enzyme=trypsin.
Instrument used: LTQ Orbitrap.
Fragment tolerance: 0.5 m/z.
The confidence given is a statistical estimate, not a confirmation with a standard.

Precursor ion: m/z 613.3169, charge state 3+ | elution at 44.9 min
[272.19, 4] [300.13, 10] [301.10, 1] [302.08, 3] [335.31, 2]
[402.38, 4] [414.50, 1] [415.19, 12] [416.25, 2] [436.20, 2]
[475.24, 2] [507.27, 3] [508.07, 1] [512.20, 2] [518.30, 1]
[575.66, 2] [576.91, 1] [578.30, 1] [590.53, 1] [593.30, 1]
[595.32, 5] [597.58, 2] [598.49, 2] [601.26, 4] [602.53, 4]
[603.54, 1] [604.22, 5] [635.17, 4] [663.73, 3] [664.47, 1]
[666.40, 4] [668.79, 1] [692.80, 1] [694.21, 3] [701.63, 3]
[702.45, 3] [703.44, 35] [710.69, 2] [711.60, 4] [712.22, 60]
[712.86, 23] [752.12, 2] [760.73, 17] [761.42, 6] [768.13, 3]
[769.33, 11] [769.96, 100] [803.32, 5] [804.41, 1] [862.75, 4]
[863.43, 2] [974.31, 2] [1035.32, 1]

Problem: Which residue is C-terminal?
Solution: Arginine, R.

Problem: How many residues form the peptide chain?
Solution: 18 residues long.

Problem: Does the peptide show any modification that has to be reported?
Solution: Yes. On the peptide: a heavy SILAC label on R18.

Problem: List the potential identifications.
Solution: IWDPTPSHTPAGAATPGR(+6.02), secure

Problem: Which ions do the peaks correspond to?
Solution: 769.96: y16 2+; 712.22: y15 2+; 703.44: y15-H2O 2+; 760.73: y16-H2O 2+; 415.19: b3; 769.33: a7; 300.13: b2; 595.32: b5-H2O; 803.32: y9; 666.40: b13 2+; 272.19: a2; 402.38: y9 2+; 507.27: y5; 663.73: y14 2+; 512.20: b4; 436.20: y4; 416.25: b3 isotope; 804.41: y9 isotope